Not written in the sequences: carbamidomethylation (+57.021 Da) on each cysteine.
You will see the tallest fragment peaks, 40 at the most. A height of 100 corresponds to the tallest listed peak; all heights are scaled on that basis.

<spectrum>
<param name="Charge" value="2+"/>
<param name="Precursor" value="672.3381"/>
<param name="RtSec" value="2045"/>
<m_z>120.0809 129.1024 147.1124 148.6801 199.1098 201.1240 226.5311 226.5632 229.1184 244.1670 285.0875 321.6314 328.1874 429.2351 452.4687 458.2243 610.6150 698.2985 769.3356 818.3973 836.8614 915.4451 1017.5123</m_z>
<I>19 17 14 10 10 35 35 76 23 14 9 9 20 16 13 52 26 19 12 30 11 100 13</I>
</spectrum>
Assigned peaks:
y1: 147.1124
y8: 818.3973
y9: 915.4451
y9++: 458.2243
b2: 229.1184
b3: 328.1874
b4: 429.2351
y1-H2O: 129.1024
a2: 201.1240
int(TP): 199.1098
Leading candidate: LDVTPPTDSAEAK (confidence 90%)
PTMs: none
Backbone bonds with an ion: 5 of 12
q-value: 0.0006
From protein: chitin deacetylase (FOMPIDRAFT_148786, S8FL90)
Residues: 117-129
Observed mass: 1342.662 Da
Residues whose order the peaks leave open: L1-D2, P6-A12

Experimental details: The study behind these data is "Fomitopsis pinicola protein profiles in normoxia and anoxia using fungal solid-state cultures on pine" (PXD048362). Sampled organism(s): Fomitopsis pinicola. Protease: trypsin. The instrument in this experiment was Orbitrap Exploris 480.